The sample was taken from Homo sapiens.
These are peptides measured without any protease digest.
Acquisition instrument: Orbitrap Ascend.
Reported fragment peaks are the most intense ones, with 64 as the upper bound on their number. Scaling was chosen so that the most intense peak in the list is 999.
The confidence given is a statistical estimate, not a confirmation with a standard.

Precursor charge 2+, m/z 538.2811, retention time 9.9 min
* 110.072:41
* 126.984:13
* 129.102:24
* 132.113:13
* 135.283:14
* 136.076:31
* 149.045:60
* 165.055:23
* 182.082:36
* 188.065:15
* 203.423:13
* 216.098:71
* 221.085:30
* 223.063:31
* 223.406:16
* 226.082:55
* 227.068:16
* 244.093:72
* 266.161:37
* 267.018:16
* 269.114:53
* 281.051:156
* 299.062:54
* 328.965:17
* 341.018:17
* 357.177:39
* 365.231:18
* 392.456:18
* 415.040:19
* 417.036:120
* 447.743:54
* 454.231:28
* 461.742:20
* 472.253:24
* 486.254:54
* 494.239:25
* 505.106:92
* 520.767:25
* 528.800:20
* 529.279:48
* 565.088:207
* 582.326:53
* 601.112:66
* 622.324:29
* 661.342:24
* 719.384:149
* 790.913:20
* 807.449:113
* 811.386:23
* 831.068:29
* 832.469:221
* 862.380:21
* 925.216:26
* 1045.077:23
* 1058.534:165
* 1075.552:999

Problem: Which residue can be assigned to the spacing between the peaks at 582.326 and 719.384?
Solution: The residue mass of histidine (H) is 137.059, which matches the gap of 137.058.

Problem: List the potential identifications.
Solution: NEIHKGKSY (0.99)

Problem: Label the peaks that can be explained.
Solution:
1075.552 prec
832.469 y7
719.384 y6
807.449 b7
244.093 b2
216.098 a2
226.082 b2-H2O
447.743 b8++
269.114 y2
582.326 y5
529.279 prec-H2O++
110.072 Imm-H
357.177 b3
182.082 y1
136.076 Imm-Y
454.231 y4
494.239 b4
472.253 y8-H2O++
661.342 b6-H2O
227.068 b2-NH3

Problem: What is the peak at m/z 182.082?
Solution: The m/z 182.082 peak is y1, meaning the last residue (Y), charge 1+.

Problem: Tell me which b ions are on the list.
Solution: b2, b3, b4, b7 and b8.

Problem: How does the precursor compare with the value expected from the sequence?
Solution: The mass error is +1.7 ppm, as the calculated m/z is 538.2802.